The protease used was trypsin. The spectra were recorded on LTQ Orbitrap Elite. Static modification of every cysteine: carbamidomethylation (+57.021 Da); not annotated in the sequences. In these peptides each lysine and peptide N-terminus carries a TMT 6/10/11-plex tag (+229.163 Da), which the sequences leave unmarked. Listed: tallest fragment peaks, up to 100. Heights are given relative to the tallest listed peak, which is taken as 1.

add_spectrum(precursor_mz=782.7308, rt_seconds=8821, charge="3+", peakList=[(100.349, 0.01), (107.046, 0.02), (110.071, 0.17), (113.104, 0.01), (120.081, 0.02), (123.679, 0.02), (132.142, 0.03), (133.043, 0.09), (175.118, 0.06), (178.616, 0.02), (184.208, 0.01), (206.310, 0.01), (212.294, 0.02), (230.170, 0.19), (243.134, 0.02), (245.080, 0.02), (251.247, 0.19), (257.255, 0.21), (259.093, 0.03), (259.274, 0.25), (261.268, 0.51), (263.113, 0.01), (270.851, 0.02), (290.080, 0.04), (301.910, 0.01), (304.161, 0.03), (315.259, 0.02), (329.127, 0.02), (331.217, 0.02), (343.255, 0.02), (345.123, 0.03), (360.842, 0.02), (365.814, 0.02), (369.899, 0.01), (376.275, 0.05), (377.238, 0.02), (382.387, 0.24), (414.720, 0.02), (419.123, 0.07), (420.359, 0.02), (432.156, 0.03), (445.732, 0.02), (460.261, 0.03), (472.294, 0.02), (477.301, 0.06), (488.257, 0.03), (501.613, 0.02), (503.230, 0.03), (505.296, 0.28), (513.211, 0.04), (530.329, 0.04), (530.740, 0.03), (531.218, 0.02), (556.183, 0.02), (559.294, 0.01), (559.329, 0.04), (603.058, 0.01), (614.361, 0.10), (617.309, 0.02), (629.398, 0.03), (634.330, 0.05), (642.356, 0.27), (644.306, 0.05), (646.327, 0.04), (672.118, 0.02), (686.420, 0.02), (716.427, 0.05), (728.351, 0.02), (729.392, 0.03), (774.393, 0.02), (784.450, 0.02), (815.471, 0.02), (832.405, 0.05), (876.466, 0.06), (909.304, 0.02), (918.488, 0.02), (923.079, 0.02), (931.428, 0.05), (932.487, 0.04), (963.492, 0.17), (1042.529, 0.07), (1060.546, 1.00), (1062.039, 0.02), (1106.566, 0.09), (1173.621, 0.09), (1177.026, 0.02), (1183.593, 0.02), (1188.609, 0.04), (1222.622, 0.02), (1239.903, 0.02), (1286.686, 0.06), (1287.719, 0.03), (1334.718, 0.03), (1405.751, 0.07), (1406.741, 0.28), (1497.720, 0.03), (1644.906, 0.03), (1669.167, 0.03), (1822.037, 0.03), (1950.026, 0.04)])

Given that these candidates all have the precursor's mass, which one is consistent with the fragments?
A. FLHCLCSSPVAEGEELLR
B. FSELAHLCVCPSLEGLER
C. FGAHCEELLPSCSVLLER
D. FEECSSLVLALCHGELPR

Choose C, FGAHCEELLPSCSVLLER. Matched b and y ions per candidate: 4 for A, 4 for B, 14 for C and 2 for D.

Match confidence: 99%
Matched peaks: 110.071: imm(H); 120.081: imm(F); 133.043: imm(C(cam)); 175.118: y1; 230.170: whole tag; 304.161: y2; 345.123: PSC internal; 377.238: b1; 419.123: CEE internal; 432.156: PSCS internal; 477.301: a3; 505.296: b3; 530.329: y4; 530.740: b7^2; 556.183: HCEE internal; 614.361: a4; 629.398: y5; 642.356: b4; 644.306: PSCSVL internal; 716.427: y6; 876.466: y7; 931.428: b6; 963.492: y8; 1042.529: y9-18; 1060.546: y9; 1173.621: y10